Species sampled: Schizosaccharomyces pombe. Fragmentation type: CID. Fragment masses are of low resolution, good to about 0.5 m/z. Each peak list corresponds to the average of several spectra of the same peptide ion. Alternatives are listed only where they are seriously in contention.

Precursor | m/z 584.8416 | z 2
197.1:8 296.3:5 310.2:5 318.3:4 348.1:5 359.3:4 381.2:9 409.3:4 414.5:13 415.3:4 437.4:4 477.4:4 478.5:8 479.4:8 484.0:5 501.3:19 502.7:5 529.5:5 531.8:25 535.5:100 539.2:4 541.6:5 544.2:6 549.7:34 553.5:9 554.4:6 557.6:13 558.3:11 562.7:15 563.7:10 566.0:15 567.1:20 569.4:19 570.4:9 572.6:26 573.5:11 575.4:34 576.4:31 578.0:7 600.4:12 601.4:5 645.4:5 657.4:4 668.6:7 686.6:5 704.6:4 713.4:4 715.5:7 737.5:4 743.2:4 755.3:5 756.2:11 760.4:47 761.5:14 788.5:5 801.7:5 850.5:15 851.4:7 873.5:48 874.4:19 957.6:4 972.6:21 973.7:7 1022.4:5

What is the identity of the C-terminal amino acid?
Lysine (K).

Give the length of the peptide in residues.
It contains 11 residues.

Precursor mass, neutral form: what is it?
Subtract 1.00728 from the m/z and multiply the result by 2: 1167.669 Da.

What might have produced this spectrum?
VPVLC[+57.0215]VSPGLK, probability 0.99

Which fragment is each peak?
501.3: y5, 600.4: y6, 760.4: y7, 873.5: y8, 437.4: y8++, 972.6: y9, 535.5: y10++, 197.1: b2, 296.3: b3, 409.3: b4, 569.4: b5, 755.3: b7, 737.5: b7-H2O, 381.2: y7++ or a4, 575.4: precursor-H2O++, 570.4: b5 iso1, 601.4: y6 iso1, 761.5: y7 iso1, 874.4: y8 iso1, 973.7: y9 iso1

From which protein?
Phosphoacetylglucosamine mutase 2 (SPAC1296.01c, Q09770), residues 359 to 369.

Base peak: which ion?
m/z 535.5 is identified as y10++, representing the last 10 residues (PVLCVSPGLK), charge 2+.